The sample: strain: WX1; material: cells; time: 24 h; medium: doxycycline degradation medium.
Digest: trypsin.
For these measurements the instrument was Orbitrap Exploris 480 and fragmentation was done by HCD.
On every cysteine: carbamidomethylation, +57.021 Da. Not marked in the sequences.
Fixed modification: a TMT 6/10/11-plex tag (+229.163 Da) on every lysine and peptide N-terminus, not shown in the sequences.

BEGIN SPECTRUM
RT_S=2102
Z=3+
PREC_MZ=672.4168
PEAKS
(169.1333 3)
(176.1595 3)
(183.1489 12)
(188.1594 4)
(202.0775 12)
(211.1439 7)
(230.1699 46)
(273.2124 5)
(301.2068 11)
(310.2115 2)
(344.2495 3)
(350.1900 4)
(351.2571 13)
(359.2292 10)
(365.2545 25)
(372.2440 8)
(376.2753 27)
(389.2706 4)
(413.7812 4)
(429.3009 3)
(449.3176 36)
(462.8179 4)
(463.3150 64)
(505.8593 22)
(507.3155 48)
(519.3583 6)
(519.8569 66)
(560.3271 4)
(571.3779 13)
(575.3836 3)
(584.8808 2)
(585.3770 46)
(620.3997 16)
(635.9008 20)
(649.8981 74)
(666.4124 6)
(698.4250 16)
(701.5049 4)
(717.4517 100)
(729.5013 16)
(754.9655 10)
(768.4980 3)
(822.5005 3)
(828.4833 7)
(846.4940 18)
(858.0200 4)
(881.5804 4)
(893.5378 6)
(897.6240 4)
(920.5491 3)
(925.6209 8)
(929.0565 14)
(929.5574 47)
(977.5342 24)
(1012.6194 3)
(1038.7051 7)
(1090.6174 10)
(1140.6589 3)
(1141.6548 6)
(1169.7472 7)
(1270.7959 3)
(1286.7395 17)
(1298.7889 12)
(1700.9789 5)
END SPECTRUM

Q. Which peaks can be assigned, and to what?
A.
376.2753,y(1) +K
507.3155,y(2) +M
620.3997,y(3) +I
717.4517,y(4) +P
359.2292,y(4)^2+
846.4940,y(5) +E
977.5342,y(6) +M
1090.6174,y(7) +I
1286.7395,y(9) +PV
822.5005,y(10)^2+ +K
858.0200,y(11)^2+ +A
301.2068,b(1) +A
372.2440,b(2) +A
729.5013,b(3) +K
365.2545,b(3)^2+
413.7812,b(4)^2+ +P
925.6209,b(5) +V
463.3150,b(5)^2+
1038.7051,b(6) +I
519.8569,b(6)^2+
1169.7472,b(7) +M
585.3770,b(7)^2+
1298.7889,b(8) +E
649.8981,b(8)^2+
698.4250,b(9)^2+ +P
754.9655,b(10)^2+ +I
828.4833,y(5)-18
273.2124,a(1)
344.2495,a(2)
701.5049,a(3)
897.6240,a(5)
1270.7959,a(8)
666.4124,prec-18^3+
183.1489,int(PI-28)
211.1439,int(PI)
310.2115,int(PVI)
429.3009,int(AK)
230.1699,whole tag

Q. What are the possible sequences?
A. AAKPVIMEPIMK [near certain, 99%]

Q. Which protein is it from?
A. Elongation factor G (fusA, A0A1Z3W7D5, Chryseobacterium indologenes), residues 608 to 619.

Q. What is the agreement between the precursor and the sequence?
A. The expected m/z is 672.4170, making the error -0.3 ppm.